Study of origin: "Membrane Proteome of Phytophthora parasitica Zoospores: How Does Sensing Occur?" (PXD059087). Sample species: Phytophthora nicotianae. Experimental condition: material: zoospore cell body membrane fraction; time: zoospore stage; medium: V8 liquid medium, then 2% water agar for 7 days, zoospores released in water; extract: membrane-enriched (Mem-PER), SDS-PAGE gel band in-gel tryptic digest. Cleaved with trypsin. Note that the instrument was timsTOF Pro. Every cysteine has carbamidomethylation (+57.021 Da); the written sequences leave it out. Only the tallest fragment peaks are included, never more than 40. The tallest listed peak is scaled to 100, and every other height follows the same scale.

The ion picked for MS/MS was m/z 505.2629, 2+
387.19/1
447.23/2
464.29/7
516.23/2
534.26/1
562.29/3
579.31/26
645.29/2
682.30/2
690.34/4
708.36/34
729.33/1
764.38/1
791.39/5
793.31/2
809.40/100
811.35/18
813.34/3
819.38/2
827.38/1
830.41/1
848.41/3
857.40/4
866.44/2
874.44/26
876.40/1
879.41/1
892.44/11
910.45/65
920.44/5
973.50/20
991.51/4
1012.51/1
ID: VTTEN[Deamidated]GLFK (confidence 0.98)
Theoretical neutral mass: 1008.5128 Da; Matched intensity: 70%; Bond coverage: 5 of 8; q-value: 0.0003
What each peak is:
387.19/1 "none"
447.23/2 "none"
464.29/7 "y4+"
516.23/2 "none"
534.26/1 "none"
562.29/3 "y5-NH3+"
579.31/26 "y5+"
645.29/2 "none"
682.30/2 "none"
690.34/4 "y6-H2O+"
708.36/34 "y6+"
729.33/1 "none"
764.38/1 "none"
791.39/5 "y7-H2O+"
793.31/2 "none"
809.40/100 "y7+"
811.35/18 "none"
813.34/3 "none"
819.38/2 "none"
827.38/1 "none"
830.41/1 "none"
848.41/3 "none"
857.40/4 "none"
866.44/2 "none"
874.44/26 "none"
876.40/1 "none"
879.41/1 "none"
892.44/11 "y8-H2O+"
910.45/65 "y8+"
920.44/5 "none"
973.50/20 "none"
991.51/4 "none"
1012.51/1 "none"